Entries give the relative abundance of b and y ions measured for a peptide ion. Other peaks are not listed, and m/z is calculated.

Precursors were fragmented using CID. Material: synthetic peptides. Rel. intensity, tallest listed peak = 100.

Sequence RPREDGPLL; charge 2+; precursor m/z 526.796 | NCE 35
m_z 245.186, RelativeIntensity 6, annotation y2
m_z 254.161, RelativeIntensity 15, annotation b2
m_z 270.156, RelativeIntensity 11, annotation b4²⁺
m_z 327.670, RelativeIntensity 100, annotation b5²⁺
m_z 342.239, RelativeIntensity 32, annotation y3
m_z 356.180, RelativeIntensity 6, annotation b6²⁺
m_z 399.260, RelativeIntensity 31, annotation y4
m_z 400.219, RelativeIntensity 4, annotation y7²⁺
m_z 404.707, RelativeIntensity 5, annotation b7²⁺
m_z 410.262, RelativeIntensity 15, annotation b3
m_z 448.745, RelativeIntensity 3, annotation y8²⁺
m_z 461.249, RelativeIntensity 43, annotation b8²⁺
m_z 514.287, RelativeIntensity 4, annotation y5
m_z 539.305, RelativeIntensity 2, annotation b4
m_z 643.330, RelativeIntensity 2, annotation y6
m_z 654.332, RelativeIntensity 52, annotation b5
m_z 711.353, RelativeIntensity 15, annotation b6
m_z 799.431, RelativeIntensity 10, annotation y7
m_z 808.406, RelativeIntensity 1, annotation b7
m_z 896.484, RelativeIntensity 11, annotation y8
m_z 921.490, RelativeIntensity 2, annotation b8

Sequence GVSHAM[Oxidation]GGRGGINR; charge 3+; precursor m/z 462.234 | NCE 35
m_z 145.085, RelativeIntensity 1, annotation y2²⁺
m_z 157.097, RelativeIntensity 6, annotation b2
m_z 175.119, RelativeIntensity 4, annotation y1
m_z 191.098, RelativeIntensity 1, annotation b4²⁺
m_z 230.137, RelativeIntensity 1, annotation y4²⁺
m_z 244.129, RelativeIntensity 5, annotation b3
m_z 289.162, RelativeIntensity 1, annotation y2
m_z 300.134, RelativeIntensity 1, annotation b6²⁺
m_z 328.645, RelativeIntensity 1, annotation b7²⁺
m_z 357.155, RelativeIntensity 1, annotation b8²⁺
m_z 365.209, RelativeIntensity 2, annotation y7²⁺
m_z 381.188, RelativeIntensity 82, annotation b4
m_z 393.720, RelativeIntensity 12, annotation y8²⁺
m_z 402.246, RelativeIntensity 1, annotation y3
m_z 435.206, RelativeIntensity 62, annotation b9²⁺
m_z 452.225, RelativeIntensity 17, annotation b5
m_z 463.717, RelativeIntensity 1, annotation b10²⁺
m_z 467.238, RelativeIntensity 9, annotation y9²⁺
m_z 492.227, RelativeIntensity 1, annotation b11²⁺
m_z 502.756, RelativeIntensity 100, annotation y10²⁺
m_z 516.289, RelativeIntensity 6, annotation y5
m_z 548.769, RelativeIntensity 3, annotation b12²⁺
m_z 571.286, RelativeIntensity 33, annotation y11²⁺
m_z 599.261, RelativeIntensity 6, annotation b6
m_z 605.791, RelativeIntensity 15, annotation b13²⁺
m_z 614.802, RelativeIntensity 98, annotation y12²⁺
m_z 656.282, RelativeIntensity 1, annotation b7
m_z 664.336, RelativeIntensity 1, annotation y13²⁺
m_z 672.390, RelativeIntensity 1, annotation y6
m_z 713.304, RelativeIntensity 1, annotation b8
m_z 729.411, RelativeIntensity 1, annotation y7
m_z 786.433, RelativeIntensity 1, annotation y8
m_z 926.426, RelativeIntensity 1, annotation b10
m_z 983.448, RelativeIntensity 1, annotation b11
m_z 1004.505, RelativeIntensity 1, annotation y10

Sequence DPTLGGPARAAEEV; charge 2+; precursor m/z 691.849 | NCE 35
m_z 213.087, RelativeIntensity 1, annotation b2
m_z 247.129, RelativeIntensity 2, annotation y2
m_z 314.135, RelativeIntensity 5, annotation b3
m_z 373.196, RelativeIntensity 1, annotation y7²⁺
m_z 376.171, RelativeIntensity 3, annotation y3
m_z 421.722, RelativeIntensity 1, annotation y8²⁺
m_z 427.219, RelativeIntensity 7, annotation b4
m_z 433.230, RelativeIntensity 1, annotation b9²⁺
m_z 447.209, RelativeIntensity 2, annotation y4
m_z 450.233, RelativeIntensity 1, annotation y9²⁺
m_z 468.749, RelativeIntensity 1, annotation b10²⁺
m_z 478.743, RelativeIntensity 1, annotation y10²⁺
m_z 484.240, RelativeIntensity 10, annotation b5
m_z 504.267, RelativeIntensity 4, annotation b11²⁺
m_z 518.246, RelativeIntensity 5, annotation y5
m_z 535.285, RelativeIntensity 1, annotation y11²⁺
m_z 541.262, RelativeIntensity 10, annotation b6
m_z 568.788, RelativeIntensity 16, annotation b12²⁺
m_z 585.809, RelativeIntensity 4, annotation y12²⁺
m_z 633.310, RelativeIntensity 100, annotation b13²⁺
m_z 638.314, RelativeIntensity 1, annotation b7
m_z 674.347, RelativeIntensity 8, annotation y6
m_z 709.352, RelativeIntensity 4, annotation b8
m_z 745.384, RelativeIntensity 1, annotation y7
m_z 842.437, RelativeIntensity 16, annotation y8
m_z 865.453, RelativeIntensity 8, annotation b9
m_z 899.458, RelativeIntensity 19, annotation y9
m_z 936.490, RelativeIntensity 7, annotation b10
m_z 956.480, RelativeIntensity 61, annotation y10
m_z 1007.527, RelativeIntensity 18, annotation b11
m_z 1069.564, RelativeIntensity 7, annotation y11
m_z 1136.569, RelativeIntensity 22, annotation b12
m_z 1170.611, RelativeIntensity 2, annotation y12
m_z 1265.612, RelativeIntensity 2, annotation b13
m_z 1267.664, RelativeIntensity 1, annotation y13